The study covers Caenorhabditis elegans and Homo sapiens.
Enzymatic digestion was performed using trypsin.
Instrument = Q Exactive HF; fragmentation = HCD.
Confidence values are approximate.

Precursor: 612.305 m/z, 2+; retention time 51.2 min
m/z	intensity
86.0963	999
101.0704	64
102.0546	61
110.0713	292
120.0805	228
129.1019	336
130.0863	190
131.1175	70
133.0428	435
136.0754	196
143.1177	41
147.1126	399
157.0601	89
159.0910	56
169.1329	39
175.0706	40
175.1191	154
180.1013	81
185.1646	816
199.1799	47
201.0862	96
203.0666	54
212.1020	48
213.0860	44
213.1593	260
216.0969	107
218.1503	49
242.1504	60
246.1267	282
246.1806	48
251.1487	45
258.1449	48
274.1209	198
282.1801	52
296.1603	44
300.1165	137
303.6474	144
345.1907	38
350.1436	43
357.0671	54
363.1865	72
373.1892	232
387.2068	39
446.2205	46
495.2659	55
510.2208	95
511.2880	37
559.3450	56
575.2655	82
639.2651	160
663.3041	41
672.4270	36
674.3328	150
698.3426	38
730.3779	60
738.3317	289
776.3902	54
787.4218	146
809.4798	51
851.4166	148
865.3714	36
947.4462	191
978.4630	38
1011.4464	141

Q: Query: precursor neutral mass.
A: 1222.595 Da, which is the difference m/z − 1.00728 multiplied by 2.

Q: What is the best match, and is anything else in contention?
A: VLC(+57.02)LVEM(+15.99)SEK (99%)

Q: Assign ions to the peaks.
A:
* 147.1126 = y1
* 363.1865 = y3
* 510.2208 = y4
* 639.2651 = y5
* 738.3317 = y6
* 851.4166 = y7
* 1011.4464 = y8
* 213.1593 = b2
* 373.1892 = b3
* 129.1019 = y1-H2O
* 130.0863 = y1-NH3
* 258.1449 = y2-H2O
* 446.2205 = y4-CH4SO
* 575.2655 = y5-CH4SO
* 674.3328 = y6-CH4SO
* 787.4218 = y7-CH4SO
* 947.4462 = y8-CH4SO
* 185.1646 = a2
* 345.1907 = a3
* 246.1267 = int LC(+57.02)-CO
* 274.1209 = int LC(+57.02)
* 387.2068 = int LC(+57.02)L
* 86.0963 = imm. L/I
* 102.0546 = imm. E
* 133.0428 = imm. C(cam)